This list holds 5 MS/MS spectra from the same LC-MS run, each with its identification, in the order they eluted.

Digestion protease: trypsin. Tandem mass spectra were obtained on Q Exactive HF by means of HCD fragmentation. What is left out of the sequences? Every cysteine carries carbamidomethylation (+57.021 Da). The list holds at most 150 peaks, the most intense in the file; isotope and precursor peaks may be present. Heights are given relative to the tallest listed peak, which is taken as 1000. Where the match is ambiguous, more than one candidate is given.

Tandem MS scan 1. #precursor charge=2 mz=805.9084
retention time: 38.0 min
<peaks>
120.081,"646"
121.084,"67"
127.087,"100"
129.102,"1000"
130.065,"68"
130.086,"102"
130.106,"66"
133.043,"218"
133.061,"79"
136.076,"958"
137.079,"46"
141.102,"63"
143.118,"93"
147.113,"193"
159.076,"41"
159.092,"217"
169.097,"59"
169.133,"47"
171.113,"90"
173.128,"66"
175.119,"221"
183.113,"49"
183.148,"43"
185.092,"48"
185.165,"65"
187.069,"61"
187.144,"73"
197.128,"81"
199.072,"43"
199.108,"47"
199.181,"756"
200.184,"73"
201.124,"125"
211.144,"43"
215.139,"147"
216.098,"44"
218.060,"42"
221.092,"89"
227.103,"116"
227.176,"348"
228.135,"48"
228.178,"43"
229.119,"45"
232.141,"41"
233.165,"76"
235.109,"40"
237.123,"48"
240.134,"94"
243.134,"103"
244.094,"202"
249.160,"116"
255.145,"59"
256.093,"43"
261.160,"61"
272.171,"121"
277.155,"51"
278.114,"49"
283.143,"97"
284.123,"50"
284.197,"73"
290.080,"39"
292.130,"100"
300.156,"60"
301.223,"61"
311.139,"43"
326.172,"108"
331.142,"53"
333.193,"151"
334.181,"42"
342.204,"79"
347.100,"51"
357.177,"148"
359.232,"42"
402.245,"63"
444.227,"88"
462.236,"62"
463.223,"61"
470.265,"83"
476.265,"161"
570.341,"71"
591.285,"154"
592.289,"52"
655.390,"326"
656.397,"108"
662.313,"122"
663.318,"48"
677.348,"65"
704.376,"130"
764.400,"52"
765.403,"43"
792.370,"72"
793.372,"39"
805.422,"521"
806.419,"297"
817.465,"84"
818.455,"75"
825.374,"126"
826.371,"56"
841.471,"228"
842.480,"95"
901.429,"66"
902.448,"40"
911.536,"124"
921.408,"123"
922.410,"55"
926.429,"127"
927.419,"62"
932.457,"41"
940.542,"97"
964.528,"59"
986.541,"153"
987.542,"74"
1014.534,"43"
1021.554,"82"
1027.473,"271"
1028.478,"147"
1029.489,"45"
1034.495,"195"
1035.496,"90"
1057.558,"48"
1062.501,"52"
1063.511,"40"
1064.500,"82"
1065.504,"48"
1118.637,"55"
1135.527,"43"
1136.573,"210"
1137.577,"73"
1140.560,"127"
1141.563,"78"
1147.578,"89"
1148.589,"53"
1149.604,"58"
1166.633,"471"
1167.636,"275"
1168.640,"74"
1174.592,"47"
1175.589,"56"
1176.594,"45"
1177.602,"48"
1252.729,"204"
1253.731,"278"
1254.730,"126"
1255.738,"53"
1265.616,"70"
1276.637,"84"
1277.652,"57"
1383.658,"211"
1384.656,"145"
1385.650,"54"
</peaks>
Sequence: LIDQLTTYAEEWK picked at isotope +1
Match confidence: very strong
Other contenders: none
Fragment matches:
129.102  y1-H2O+
130.086  y1-NH3+
130.106  y1-H2O+ iso1
136.076  immonium Y
137.079  immonium Y iso1
147.113  y1+
159.092  immonium W
199.181  a2+
200.184  a2+ iso1
227.176  b2+
228.178  b2+ iso1
333.193  y2+
342.204  b3+
357.177  internal IDQ
444.227  y3-H2O+
462.236  y3+
470.265  b4+
591.285  y4+
592.289  y4+ iso1
662.313  y5+
663.318  y5+ iso1
825.374  y6+
826.371  y6+ iso1
926.429  y7+
1027.473  y8+
1028.478  y8+ iso1
1029.489  y8+ iso2
1140.560  y9+
1141.563  y9+ iso1
1383.658  y11+
1384.656  y11+ iso1
1385.650  y11+ iso2

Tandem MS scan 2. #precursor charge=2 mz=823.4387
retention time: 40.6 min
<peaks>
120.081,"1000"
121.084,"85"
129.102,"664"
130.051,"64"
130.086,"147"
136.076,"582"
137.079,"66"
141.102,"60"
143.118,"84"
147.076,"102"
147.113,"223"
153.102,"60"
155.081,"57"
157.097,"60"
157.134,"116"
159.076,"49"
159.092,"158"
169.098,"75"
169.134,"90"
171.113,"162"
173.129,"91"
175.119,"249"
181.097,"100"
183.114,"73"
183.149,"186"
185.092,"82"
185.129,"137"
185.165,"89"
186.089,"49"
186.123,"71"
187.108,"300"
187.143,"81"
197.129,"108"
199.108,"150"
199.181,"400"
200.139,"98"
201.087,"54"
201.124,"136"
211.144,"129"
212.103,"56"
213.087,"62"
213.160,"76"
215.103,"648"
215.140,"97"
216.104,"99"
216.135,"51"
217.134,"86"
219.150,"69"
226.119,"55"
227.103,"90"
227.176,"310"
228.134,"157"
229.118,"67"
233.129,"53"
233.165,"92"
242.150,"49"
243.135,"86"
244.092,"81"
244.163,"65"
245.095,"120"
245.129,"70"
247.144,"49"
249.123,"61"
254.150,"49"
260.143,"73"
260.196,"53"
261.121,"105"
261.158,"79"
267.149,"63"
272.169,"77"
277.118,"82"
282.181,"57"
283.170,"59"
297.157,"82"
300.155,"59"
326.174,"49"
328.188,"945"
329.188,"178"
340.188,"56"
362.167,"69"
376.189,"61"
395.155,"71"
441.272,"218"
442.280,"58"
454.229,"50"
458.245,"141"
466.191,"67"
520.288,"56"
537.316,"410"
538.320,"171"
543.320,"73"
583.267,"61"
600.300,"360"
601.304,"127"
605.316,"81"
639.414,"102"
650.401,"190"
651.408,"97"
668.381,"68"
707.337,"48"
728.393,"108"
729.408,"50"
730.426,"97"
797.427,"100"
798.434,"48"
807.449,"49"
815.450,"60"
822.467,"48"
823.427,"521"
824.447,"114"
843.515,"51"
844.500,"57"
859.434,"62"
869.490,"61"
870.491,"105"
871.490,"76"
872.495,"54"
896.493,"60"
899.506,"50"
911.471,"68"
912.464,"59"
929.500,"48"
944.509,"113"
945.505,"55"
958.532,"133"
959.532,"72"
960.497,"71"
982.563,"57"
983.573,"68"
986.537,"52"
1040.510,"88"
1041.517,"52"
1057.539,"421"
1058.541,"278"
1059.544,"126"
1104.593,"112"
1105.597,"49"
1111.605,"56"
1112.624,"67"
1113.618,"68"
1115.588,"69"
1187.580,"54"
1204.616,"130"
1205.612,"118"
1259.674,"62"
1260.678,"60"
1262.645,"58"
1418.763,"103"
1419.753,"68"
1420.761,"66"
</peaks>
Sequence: DVLLFPTMKPIENQ picked at isotope +1
Match confidence: very strong
Other contenders: none
Fragment matches:
120.081  immonium F
121.084  immonium F iso1
130.051  y1-NH3+
147.076  y1+
187.108  a2+
215.103  b2+
216.104  b2+ iso1
244.092  y2-NH3+
261.121  y2+
328.188  b3+
329.188  b3+ iso1
340.188  internal PIE
441.272  b4+
454.229  internal PIEN
458.245  internal PTMK
583.267  y5-NH3+
600.300  y5+
601.304  y5+ iso1
668.381  internal PTMKPI
728.393  y6+
859.434  y7+
960.497  y8+
1040.510  y9-NH3+
1041.517  y9-NH3+ iso1
1057.539  y9+
1058.541  y9+ iso1
1059.544  y9+ iso2
1187.580  y10-NH3+
1204.616  y10+
1205.612  y10+ iso1

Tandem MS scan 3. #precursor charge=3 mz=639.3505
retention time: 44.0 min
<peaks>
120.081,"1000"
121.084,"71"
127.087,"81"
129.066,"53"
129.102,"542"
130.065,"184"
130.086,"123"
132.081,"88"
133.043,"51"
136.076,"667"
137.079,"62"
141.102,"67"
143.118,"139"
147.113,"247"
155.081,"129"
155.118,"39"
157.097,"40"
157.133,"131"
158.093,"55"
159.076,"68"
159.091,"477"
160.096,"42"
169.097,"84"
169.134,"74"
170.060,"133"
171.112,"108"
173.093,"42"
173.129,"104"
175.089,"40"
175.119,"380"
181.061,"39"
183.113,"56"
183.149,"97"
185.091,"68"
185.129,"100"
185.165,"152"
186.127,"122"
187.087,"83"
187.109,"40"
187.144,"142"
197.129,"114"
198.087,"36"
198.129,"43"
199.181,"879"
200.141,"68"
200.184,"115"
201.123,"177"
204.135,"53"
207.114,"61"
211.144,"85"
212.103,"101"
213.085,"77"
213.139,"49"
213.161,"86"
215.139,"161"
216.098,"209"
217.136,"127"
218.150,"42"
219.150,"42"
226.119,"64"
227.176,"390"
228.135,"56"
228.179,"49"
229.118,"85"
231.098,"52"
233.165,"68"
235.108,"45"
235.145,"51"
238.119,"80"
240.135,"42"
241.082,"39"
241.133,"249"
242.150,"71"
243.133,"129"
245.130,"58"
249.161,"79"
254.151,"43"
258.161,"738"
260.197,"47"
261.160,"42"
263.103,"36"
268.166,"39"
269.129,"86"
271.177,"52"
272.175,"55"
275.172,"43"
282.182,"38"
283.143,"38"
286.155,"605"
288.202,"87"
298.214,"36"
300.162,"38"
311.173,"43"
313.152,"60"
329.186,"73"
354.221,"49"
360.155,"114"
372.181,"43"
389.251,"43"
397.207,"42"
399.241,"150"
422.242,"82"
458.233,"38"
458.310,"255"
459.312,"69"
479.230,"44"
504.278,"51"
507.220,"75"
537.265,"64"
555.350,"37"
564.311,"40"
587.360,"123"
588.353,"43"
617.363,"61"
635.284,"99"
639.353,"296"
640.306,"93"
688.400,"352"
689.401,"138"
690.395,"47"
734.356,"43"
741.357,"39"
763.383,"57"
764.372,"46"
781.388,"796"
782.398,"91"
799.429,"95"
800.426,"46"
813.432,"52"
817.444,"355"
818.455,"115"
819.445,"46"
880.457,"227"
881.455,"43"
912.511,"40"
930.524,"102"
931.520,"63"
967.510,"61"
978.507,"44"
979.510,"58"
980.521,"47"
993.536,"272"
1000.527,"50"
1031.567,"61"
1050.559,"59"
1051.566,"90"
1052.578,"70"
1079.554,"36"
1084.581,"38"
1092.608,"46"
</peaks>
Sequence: LISQIEEATLETEGLLR picked at isotope +1
Match confidence: very strong
Other contenders: none
Fragment matches:
158.093  y1-NH3+
175.119  y1+
199.181  a2+
200.184  a2+ iso1
227.176  b2+
228.179  b2+ iso1
271.177  y2-NH3+
288.202  y2+
458.310  y4+
459.312  y4+ iso1
555.350  b5+
587.360  y5+
688.400  y6+
689.401  y6+ iso1
799.429  y7-H2O+
800.426  y7-H2O+ iso1
813.432  b7+
817.444  y7+
912.511  y8-H2O+
930.524  y8+
931.520  y8+ iso1
967.510  b9-H2O+
1031.567  y9+

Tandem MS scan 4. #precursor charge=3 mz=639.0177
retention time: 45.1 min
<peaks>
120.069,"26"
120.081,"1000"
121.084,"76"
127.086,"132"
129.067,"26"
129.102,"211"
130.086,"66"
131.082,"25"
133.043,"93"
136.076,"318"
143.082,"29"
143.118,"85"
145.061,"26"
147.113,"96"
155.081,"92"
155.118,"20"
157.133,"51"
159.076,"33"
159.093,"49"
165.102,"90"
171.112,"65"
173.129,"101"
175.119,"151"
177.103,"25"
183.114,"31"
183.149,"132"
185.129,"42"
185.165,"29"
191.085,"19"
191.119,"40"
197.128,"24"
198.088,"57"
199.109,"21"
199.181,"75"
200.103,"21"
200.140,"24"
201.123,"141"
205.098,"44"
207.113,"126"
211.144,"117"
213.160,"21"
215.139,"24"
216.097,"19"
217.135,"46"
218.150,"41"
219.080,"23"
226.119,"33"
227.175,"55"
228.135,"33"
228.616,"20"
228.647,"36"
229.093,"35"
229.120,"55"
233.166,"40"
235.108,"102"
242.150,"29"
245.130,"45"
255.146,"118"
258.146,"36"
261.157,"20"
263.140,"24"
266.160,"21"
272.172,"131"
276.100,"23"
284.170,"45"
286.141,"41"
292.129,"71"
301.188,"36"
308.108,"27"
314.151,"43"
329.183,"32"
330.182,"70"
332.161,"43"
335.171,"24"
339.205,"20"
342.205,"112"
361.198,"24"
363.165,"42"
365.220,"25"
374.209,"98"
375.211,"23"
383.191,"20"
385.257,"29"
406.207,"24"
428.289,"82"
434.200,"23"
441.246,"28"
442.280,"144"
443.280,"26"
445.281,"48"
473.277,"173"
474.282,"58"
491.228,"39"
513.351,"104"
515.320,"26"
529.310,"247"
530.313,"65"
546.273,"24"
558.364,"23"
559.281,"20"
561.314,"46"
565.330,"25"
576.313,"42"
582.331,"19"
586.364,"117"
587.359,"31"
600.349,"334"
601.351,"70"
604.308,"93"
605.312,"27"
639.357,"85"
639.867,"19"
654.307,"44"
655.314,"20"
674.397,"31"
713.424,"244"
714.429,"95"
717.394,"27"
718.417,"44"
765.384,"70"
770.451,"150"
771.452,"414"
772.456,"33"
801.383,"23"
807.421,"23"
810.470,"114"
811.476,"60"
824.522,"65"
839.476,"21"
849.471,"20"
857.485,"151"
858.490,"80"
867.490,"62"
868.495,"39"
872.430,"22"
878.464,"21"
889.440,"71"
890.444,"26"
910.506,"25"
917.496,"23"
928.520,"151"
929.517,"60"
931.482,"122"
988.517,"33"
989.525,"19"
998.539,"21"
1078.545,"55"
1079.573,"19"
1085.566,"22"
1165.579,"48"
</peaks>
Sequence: PLYVIPFSMGPPTSPLAK
Match confidence: very strong
Other contenders: none
Fragment matches:
120.081  immonium F
121.084  immonium F iso1
129.102  y1-H2O+
130.086  y1-NH3+
136.076  immonium Y
147.113  y1+
183.149  a2+
200.140  y2-H2O+
201.123  y2-NH3+
211.144  b2+
218.150  y2+
276.100  internal SMG
286.141  internal PTS
314.151  internal PFS-H2O
332.161  internal PFS
374.209  b3+
375.211  b3+ iso1
383.191  internal PPTS
428.289  y4+
445.281  a4+
473.277  b4+
474.282  b4+ iso1
515.320  y5+
558.364  a5+
586.364  b5+
713.424  y7+
714.429  y7+ iso1
810.470  y8+
811.476  y8+ iso1
849.471  y9-H2O+
867.490  y9+
868.495  y9+ iso1
998.539  y10+
1085.566  y11+

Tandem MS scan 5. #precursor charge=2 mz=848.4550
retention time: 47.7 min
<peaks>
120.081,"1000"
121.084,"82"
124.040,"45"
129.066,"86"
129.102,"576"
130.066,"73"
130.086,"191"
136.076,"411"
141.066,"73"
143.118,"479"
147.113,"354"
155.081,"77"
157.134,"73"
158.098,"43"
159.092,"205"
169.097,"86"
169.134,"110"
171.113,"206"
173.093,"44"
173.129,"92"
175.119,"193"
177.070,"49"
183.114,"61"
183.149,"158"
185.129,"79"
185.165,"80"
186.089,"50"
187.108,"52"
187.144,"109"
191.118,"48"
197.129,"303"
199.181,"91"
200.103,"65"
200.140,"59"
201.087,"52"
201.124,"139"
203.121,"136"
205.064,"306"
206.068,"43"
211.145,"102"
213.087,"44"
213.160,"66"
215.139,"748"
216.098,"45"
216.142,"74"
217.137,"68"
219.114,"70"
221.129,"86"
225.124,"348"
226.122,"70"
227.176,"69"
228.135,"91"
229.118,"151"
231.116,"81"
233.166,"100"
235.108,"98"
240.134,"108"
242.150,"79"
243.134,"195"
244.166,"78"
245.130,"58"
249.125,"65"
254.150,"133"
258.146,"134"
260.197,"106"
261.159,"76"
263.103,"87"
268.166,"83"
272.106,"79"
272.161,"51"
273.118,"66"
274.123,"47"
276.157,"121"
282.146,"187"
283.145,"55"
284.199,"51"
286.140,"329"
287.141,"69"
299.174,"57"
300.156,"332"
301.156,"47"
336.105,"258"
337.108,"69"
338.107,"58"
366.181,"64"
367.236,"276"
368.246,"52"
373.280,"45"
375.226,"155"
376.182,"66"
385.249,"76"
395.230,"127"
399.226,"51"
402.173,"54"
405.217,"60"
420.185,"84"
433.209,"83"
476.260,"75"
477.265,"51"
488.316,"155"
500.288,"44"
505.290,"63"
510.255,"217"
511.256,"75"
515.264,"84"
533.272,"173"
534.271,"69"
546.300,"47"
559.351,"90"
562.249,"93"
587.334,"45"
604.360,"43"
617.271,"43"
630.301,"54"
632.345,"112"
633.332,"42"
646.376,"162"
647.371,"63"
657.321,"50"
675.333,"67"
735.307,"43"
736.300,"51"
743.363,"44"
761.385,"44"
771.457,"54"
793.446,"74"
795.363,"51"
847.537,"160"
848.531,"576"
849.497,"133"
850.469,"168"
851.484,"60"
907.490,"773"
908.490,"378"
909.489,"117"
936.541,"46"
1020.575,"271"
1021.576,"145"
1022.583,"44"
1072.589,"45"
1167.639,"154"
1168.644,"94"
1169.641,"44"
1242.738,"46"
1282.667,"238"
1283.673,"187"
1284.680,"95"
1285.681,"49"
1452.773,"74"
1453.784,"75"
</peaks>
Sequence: EIGIDFIGGFSALVEK picked at isotope +1
Match confidence: very strong
Other contenders: none
Fragment matches:
120.081  immonium F
121.084  immonium F iso1
129.102  y1-H2O+
130.086  y1-NH3+
143.118  internal IG-CO
147.113  y1+
157.134  internal AL-CO
171.113  internal IG
185.129  internal AL
185.165  internal LV-CO
201.124  internal ID-CO
213.160  internal LV
215.139  a2+
216.142  a2+ iso1
225.124  b2-H2O+
228.135  internal IGG
229.118  internal ID
233.166  internal FI-CO
235.108  internal FS
243.134  b2+
258.146  y2-H2O+
261.159  internal FI
263.103  internal DF
272.161  a3+
276.157  y2+
282.146  b3-H2O+
284.199  internal IGI
286.140  internal GID
287.141  internal GID iso1
300.156  b3+
301.156  b3+ iso1
375.226  y3+
395.230  b4-H2O+
399.226  internal IGID
433.209  internal GIDF
488.316  y4+
510.255  b5-H2O+
511.256  b5-H2O+ iso1
559.351  y5+
633.332  y12-NH3++
646.376  y6+
657.321  b6-H2O+
675.333  b6+
793.446  y7+
850.469  y8+
907.490  y9+
908.490  y9+ iso1
909.489  y9+ iso2
1020.575  y10+
1021.576  y10+ iso1
1022.583  y10+ iso2
1167.639  y11+
1168.644  y11+ iso1
1169.641  y11+ iso2
1282.667  y12+
1283.673  y12+ iso1
1284.680  y12+ iso2
1285.681  y12+ iso3
1452.773  y14+
1453.784  y14+ iso1